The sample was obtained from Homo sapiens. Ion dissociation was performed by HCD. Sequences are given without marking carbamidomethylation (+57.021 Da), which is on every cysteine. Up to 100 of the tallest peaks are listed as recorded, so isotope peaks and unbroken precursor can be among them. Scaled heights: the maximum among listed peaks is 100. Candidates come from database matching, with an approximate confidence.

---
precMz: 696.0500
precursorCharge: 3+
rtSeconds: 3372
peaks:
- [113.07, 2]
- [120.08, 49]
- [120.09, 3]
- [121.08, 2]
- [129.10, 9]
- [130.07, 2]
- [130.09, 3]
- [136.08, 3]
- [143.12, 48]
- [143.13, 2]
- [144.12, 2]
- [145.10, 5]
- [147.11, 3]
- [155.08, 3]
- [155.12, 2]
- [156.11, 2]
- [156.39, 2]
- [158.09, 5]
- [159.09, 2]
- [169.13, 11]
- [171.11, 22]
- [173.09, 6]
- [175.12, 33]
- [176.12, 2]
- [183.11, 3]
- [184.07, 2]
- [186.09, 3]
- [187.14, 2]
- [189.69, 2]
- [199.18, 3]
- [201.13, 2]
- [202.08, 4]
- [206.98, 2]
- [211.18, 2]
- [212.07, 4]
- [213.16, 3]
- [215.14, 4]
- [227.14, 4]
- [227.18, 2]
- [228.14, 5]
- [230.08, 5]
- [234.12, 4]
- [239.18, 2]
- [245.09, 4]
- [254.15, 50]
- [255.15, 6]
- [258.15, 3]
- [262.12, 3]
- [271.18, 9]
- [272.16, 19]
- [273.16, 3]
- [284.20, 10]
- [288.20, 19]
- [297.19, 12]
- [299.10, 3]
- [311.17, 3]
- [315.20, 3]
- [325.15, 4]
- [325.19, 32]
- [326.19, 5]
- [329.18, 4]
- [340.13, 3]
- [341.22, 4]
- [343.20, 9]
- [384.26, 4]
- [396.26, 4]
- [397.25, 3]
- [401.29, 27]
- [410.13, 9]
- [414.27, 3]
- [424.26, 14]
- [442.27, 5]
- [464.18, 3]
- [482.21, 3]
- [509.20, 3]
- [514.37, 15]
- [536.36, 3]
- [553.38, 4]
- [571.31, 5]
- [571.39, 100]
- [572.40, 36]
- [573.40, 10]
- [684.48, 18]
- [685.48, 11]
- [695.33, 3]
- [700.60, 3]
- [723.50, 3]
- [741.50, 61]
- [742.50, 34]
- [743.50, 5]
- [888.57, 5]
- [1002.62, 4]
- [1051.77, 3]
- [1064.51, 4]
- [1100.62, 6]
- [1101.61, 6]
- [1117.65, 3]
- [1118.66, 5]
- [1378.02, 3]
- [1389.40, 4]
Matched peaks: y5 at 571.39 | y7 at 741.50 | internal-TAV-H2O at 254.15 | immonium F at 120.08 | internal-AV-CO at 143.12 | y5 isotope at 572.40 | y7 isotope at 742.50 | y1 at 175.12 | y3 at 401.29 | internal-AV at 171.11 | y2 at 288.20 | internal-TAV at 272.16 | y6 at 684.48 | y4 at 514.37 | y6 isotope at 685.48 | internal-LGL at 284.20 | y5 2nd isotope at 573.40 | y2-NH3 at 271.18 | internal-TAV-H2O isotope at 255.15 | y10-NH3 at 1100.62 | internal-TA at 173.09 | internal-TA-CO at 145.10 | y7 2nd isotope at 743.50 | internal-DN at 230.08 | y1-NH3 at 158.09 | y8 at 888.57 | internal-AGV at 228.14 | internal-GLGL at 341.22 | internal-SN at 202.08 | y9 at 1002.62 | internal-NF-CO at 234.12 | y3-NH3 at 384.26 | internal-LL-CO at 199.18 | internal-TAV isotope at 273.16 | internal-NF at 262.12 | internal-NA at 186.09 | y10 at 1117.65 | internal-TA-H2O at 155.08 | internal-AVS at 258.15 | immonium F isotope at 121.08 | internal-SN-H2O at 184.07 | internal-LL at 227.18 | y1 isotope at 176.12 | internal-AV-CO isotope at 144.12
Proposed peptides:
1) [+42.0106]-LTAVSNNAGVDNFGLGLLLR	98%
Formula: C92H152N26O29 | Monoisotopic mass: 2085.1219 Da | Mass error: +3.0 ppm | Bonds covered: 10 of 19 | Protein match: Succinyl-CoA:3-ketoacid coenzyme A transferase 1, mitochondrial (OXCT1, P55809) | Protein's organism: Homo sapiens | Observed mass: 2085.128 Da | Residues the ladder does not order: L1-V10